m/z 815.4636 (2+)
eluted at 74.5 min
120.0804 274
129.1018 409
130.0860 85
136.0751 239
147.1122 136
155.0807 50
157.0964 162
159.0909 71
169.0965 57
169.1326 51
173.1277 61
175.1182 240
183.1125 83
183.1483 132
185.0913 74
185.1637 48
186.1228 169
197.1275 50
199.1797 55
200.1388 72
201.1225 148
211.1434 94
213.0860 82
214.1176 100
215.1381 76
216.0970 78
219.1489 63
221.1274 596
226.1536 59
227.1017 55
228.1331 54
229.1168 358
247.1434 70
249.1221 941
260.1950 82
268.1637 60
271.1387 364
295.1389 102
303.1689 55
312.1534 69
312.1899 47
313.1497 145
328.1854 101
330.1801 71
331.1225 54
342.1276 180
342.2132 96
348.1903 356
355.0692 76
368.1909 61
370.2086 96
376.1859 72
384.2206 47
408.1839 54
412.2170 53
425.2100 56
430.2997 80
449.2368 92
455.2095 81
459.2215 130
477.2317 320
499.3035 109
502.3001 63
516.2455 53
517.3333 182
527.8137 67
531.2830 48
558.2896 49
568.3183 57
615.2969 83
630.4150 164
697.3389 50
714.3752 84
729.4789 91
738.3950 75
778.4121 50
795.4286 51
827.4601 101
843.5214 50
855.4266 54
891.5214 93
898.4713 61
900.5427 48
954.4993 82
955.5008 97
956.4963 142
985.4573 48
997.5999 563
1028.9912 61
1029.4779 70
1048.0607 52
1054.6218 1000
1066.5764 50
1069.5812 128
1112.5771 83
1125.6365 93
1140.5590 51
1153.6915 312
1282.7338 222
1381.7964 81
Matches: {"TFVEVGPGNVLSGLIK": "99%"}
Modifications: none
Elemental formula: C75H124N18O22
Mass error: -0.7 ppm
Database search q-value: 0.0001
Neutral mass: 1628.913 Da
Residues whose order the peaks leave open: T1-F2, G13-L14
Matched peaks: y11 1054.6218, b2 249.1221, a2 221.1274, y10 997.5999, y1-H2O 129.1018, internal GNV 271.1387, internal VE 229.1168, b3 348.1903, b4 477.2317, y12 1153.6915, F immonium 120.0804, y13 1282.7338, y5 517.3333, internal NV-CO 186.1228, y6 630.4150, internal VG 157.0964, internal LS 201.1225, y1 147.1122, b4-H2O 459.2215, y10²⁺ 499.3035, internal VEV 328.1854, internal NV 214.1176, a4 449.2368, y7 729.4789, y1-NH3 130.0860, internal LS-H2O 183.1125, y2 260.1950, y14 1381.7964, y4 430.2997, internal FVE 376.1859, b3-H2O 330.1801, internal FV 247.1434, y11²⁺ 527.8137, internal FV-CO 219.1489, internal LS-CO 173.1277, internal PGNV 368.1909, y8 843.5214, internal GP 155.0807, b5-H2O 558.2896, y9 900.5427, internal GNVL 384.2206

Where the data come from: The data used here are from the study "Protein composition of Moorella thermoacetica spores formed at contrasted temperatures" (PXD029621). Sample species: Moorella thermoacetica ATCC 39073. Spores lysed by bead beating, proteins given a short SDS-PAGE migration and in-gel trypsin digestion; nanoLC C18 75-min gradient on a Q Exactive Plus, data-dependent HCD, label-free spectral counting. The sample: strain: ATCC 39073; material: spores; treatment: sporulation at 55 °C; medium: meat liver agar; extract: total spore protein extract. The peptides come from proteins digested with trypsin. Acquisition details: instrument Exactive Plus, fragmentation HCD.